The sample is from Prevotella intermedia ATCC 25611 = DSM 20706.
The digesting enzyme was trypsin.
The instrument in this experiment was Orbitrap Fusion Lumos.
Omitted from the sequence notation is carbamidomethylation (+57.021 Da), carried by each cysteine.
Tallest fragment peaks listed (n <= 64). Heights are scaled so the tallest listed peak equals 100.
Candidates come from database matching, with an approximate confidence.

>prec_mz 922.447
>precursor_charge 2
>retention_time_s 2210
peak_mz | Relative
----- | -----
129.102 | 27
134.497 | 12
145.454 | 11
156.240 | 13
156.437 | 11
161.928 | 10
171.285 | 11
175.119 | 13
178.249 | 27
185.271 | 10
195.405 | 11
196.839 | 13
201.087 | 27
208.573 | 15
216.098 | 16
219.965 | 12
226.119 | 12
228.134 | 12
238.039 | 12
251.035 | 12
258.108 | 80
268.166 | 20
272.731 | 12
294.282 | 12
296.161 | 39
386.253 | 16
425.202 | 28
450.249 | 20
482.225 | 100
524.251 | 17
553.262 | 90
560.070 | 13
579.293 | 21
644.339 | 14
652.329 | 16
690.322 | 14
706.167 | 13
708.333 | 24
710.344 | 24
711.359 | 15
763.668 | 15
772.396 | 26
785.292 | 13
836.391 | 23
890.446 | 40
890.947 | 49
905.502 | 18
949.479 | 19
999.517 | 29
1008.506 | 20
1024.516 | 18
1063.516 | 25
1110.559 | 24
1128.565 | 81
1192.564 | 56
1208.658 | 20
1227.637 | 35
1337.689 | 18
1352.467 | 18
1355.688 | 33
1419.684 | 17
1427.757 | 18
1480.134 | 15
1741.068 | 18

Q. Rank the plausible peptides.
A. [-17.0265]-QLAEGAVENLQEEM[+15.9949]RK (secure)

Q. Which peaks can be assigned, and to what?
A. 129.10 (y1-H2O) | 228.13 (internal GAV) | 258.11 (internal AEG) | 268.17 (a3) | 296.16 (b3) | 386.25 (y3-CH4SO) | 425.20 (b4) | 450.25 (y3) | 482.23 (b5) | 553.26 (b6) | 579.29 (y4) | 644.34 (y5-CH4SO) | 652.33 (b7) | 690.32 (y5-H2O) | 708.33 (y5) | 710.34 (y12 2+) | 772.40 (y6-CH4SO) | 836.39 (y6) | 890.45 (precursor-CH4SO 2+) | 890.95 (precursor-CH4SO 2+ isotope) | 949.48 (y7) | 999.52 (y8-CH4SO) | 1008.51 (b10) | 1063.52 (y8) | 1128.57 (y9-CH4SO) | 1192.56 (y9) | 1227.64 (y10-CH4SO) | 1355.69 (y12-CH4SO) | 1419.68 (y12)

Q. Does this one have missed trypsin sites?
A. It contains 1, located after R15.

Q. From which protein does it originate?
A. DUF349 domain-containing protein (CTM59_04055, A0A2M8TMY3), residues 481 to 496 (not unique: other genes encoding it, 11).

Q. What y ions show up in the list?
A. y3, y4, y5, y6, y7, y8, y9 and y12.